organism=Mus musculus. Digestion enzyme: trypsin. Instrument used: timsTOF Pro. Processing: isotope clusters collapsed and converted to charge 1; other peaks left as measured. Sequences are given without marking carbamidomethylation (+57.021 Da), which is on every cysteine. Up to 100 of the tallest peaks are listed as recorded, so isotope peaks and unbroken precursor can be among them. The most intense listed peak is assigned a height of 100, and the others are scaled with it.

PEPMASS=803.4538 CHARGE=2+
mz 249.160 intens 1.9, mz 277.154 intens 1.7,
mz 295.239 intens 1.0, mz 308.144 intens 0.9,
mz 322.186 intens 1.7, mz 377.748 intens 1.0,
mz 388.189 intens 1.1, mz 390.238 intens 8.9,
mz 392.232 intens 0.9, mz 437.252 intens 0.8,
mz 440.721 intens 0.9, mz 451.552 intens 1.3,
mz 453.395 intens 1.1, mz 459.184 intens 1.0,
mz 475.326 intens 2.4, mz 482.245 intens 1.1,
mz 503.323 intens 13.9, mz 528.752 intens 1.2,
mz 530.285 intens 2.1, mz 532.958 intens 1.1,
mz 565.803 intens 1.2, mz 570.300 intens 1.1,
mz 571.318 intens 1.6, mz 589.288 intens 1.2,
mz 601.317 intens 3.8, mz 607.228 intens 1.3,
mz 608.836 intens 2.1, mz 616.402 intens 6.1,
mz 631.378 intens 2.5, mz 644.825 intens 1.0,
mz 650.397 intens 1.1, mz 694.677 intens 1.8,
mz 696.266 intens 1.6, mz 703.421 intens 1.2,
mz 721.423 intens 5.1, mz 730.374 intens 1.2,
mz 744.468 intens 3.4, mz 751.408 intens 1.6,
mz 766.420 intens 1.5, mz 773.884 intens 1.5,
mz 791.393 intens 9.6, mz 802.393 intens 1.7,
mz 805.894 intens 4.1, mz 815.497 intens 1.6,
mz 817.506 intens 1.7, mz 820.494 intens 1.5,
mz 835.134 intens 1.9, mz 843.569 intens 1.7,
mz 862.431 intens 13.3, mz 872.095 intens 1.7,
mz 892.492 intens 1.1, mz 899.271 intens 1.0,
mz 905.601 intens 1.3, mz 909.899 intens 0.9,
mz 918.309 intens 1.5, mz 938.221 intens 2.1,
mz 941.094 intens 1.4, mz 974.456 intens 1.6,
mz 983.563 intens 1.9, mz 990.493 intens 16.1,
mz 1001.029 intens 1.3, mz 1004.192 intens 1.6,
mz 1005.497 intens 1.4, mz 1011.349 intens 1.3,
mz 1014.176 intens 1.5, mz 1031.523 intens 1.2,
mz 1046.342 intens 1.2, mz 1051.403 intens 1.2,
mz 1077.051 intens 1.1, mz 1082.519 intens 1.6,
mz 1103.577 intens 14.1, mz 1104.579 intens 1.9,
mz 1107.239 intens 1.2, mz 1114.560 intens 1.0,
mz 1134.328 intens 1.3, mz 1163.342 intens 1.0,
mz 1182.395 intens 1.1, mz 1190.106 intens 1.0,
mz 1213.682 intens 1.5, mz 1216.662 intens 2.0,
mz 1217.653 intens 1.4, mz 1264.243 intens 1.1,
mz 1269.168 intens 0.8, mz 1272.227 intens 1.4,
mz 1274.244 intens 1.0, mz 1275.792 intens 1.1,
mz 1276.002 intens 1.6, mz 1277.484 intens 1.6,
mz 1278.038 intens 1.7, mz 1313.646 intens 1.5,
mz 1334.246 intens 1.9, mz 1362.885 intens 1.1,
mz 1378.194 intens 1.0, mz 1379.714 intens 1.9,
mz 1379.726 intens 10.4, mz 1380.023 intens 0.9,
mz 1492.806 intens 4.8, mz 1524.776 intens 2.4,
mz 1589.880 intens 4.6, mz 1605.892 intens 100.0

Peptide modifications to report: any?
Yes, list oxidation to kynurenine on W8.

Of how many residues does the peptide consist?
It has 13 residues.

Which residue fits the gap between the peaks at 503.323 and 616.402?
Gap 113.079: leucine or isoleucine (L/I), residue mass 113.084.

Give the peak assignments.
322.19 → y2 +FR
530.29 → y4 +HA
601.32 → y5 +A
791.39 → y6 +W(+3.99)
862.43 → y7 +A
990.49 → y8 +Q
1103.58 → y9 +I
1216.66 → y10 +L
608.84 → y10(2+)
1379.73 → y11 +Y
1492.81 → y12 +L
390.24 → b3 +ILY
503.32 → b4 +L
616.40 → b5 +I
744.47 → b6 +Q
815.50 → b7 +A
1213.68 → b10 +W(+3.99)AH
475.33 → a4
1605.89 → p
1104.58 → y9 iso1

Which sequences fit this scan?
  ILYLIQAW(+3.99)AHAFR (very likely, 90%)